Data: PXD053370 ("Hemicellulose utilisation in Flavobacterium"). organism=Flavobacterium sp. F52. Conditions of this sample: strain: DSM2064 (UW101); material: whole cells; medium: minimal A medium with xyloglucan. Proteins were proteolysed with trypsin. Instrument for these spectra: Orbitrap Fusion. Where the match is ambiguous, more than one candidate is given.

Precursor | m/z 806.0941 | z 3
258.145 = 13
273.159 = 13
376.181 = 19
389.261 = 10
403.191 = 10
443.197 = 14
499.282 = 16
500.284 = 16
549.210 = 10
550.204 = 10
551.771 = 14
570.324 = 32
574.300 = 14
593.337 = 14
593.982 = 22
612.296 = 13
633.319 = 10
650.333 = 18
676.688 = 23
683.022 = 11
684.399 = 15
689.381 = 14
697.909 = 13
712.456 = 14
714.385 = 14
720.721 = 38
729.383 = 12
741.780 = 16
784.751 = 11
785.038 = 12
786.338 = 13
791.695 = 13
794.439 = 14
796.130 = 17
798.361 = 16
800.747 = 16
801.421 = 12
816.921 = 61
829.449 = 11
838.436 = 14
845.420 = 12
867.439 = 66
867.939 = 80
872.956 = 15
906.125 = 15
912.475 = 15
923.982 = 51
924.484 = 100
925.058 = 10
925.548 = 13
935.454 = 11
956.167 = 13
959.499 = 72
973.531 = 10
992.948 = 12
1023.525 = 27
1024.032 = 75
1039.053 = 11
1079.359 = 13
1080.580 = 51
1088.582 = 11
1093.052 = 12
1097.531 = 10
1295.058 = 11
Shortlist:
  TGVLQALTGLYTEVEANVRPER (confidence 90%)
Modified residues: none
Chemical formula: C105H174N30O35
Backbone bonds with an ion: 7 of 21
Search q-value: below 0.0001
Observed mass: 2415.260 Da
Residues whose order the peaks leave open: T1-V3, G9-Y11, T12-R22
Assignments: y11++ at 650.333 | y14++ at 816.921 | y15++ at 867.439 | y16++ at 923.982 | y17++ at 959.499 | y18++ at 1023.525 | b3 at 258.145 | b5 at 499.282 | b6 at 570.324 | y15++ iso1 at 867.939 | y16++ iso1 at 924.484